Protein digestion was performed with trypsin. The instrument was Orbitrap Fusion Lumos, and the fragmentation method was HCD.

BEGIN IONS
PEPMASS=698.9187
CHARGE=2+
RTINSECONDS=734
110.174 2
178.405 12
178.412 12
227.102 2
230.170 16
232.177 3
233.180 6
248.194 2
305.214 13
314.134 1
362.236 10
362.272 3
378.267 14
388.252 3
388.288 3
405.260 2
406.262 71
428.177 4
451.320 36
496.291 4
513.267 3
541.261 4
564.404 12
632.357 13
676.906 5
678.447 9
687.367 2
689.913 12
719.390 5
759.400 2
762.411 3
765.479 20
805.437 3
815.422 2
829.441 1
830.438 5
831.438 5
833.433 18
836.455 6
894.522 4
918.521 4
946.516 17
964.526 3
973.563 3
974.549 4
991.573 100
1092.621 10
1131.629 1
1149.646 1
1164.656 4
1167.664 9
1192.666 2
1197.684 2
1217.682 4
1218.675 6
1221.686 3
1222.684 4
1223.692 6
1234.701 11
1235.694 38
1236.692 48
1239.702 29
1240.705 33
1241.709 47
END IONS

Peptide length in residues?
Residues: 7.

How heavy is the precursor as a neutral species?
By the relation M = (m/z − 1.00728) × 2, M is 1395.823 Da.

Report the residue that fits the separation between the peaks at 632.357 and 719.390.
gap=87.033; residue=serine (S); residue mass=87.032

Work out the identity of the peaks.
- 227.102: internal PE
- 305.214: cleaved tag
- 314.134: internal PES
- 378.267: a1
- 406.262: b1
- 428.177: internal PESN
- 451.320: y1
- 496.291: y6^2+
- 541.261: internal PESNI
- 564.404: y2
- 632.357: b3
- 678.447: y3
- 689.913: precursor-18^2+
- 719.390: b4
- 765.479: y4
- 805.437: a5
- 815.422: b5-18
- 833.433: b5
- 894.522: y5
- 918.521: a6
- 946.516: b6
- 973.563: y6-18
- 974.549: y6-17
- 991.573: y6

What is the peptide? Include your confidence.
(+304.21)-TPESNIK(+304.21)
Reliability: 99%

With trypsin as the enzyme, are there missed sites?
The peptide contains none.

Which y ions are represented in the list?
y1, y2, y3, y4, y5 and y6.